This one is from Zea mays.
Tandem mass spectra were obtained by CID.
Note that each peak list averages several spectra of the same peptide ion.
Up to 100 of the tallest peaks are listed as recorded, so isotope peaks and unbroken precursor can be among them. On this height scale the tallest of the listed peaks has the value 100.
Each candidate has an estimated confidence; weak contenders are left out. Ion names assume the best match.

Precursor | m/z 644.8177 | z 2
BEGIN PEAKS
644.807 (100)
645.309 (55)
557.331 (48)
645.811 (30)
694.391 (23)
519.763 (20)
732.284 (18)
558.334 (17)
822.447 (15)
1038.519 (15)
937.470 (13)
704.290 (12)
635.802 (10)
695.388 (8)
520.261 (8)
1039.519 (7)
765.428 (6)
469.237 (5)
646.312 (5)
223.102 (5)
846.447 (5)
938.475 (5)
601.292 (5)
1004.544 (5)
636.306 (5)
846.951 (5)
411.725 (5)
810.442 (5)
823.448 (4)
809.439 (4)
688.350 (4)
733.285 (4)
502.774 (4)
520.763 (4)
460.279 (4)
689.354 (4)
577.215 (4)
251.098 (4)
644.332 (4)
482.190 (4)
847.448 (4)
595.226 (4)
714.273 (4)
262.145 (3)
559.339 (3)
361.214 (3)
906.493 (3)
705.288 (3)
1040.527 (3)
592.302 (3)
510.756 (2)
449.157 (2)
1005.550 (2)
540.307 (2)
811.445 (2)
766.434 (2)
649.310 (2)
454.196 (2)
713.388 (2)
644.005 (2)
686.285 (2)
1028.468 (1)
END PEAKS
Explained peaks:
262.145  y2 +SR
361.214  y3 +V
460.279  y4 +V
557.331  y5 +P
694.391  y6 +H
765.428  y7 +A
822.447  y8 +G
411.725  y8 2+
937.470  y9 +D
469.237  y9 2+
1038.519  y10 +T
519.763  y10 2+
601.292  y11 2+ +Y
251.098  b2 +SY
595.226  b6
732.284  b7 +H
540.307  y5-NH3
510.756  y10-H2O 2+
449.157  b4-H2O
577.215  b6-H2O
714.273  b7-H2O
223.102  a2
704.290  a7
635.802  p-H2O 2+
644.807  p 2+
520.261  y10 2+ isotope
520.763  y10 2+ 2nd isotope
558.334  y5 isotope
559.339  y5 2nd isotope
636.306  p-H2O 2+ isotope
645.309  p 2+ isotope
645.811  p 2+ 2nd isotope
646.312  p 2+ 3rd isotope
695.388  y6 isotope
705.288  a7 isotope
733.285  b7 isotope
766.434  y7 isotope
823.448  y8 isotope
938.475  y9 isotope
1039.519  y10 isotope
1040.527  y10 2nd isotope
ID: SYTDGAHPVVSR (confident, 99%)
Formula: C55H85N17O19; Theoretical neutral mass: 1287.6208 Da; Matched intensity: 88%; Cleavages seen: 10 of 11; Residues whose order the peaks leave open: S11-R12